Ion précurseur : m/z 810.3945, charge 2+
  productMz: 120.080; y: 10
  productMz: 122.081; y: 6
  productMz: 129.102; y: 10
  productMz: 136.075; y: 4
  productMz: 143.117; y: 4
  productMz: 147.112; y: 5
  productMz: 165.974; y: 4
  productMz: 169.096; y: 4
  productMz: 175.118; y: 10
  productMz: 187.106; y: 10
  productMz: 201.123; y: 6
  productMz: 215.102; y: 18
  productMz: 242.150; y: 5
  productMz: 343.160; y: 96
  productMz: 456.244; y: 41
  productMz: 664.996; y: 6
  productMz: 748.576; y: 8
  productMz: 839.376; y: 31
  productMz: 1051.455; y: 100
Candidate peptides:
  DVQLIPDGAC[Carbamidomethyl]QFTR | 0.90
Mass error: -1.8 ppm
Bonds covered: 6 of 13
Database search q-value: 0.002
Measured neutral mass: 1618.774 Da
Ion assignments:
| m/z | ion |
|---|---|
| 175.12 | y(1) |
| 839.38 | y(7) |
| 1051.46 | y(9) |
| 215.10 | b(2) |
| 343.16 | b(3) |
| 456.24 | b(4) |
| 187.11 | a(2) |
| 242.15 | int. QL |
| 120.08 | imm(F) |

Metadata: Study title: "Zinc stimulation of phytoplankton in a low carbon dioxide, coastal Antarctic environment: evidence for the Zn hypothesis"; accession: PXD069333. Conditions of this sample: organism: marine phytoplankton community (marine metagenome); material: seawater particulate biomass on GFF filter; setting: coastal Antarctic surface ocean, shipboard incubation; treatment: iron + zinc. Digestion was done with trypsin. Measured on Orbitrap Fusion.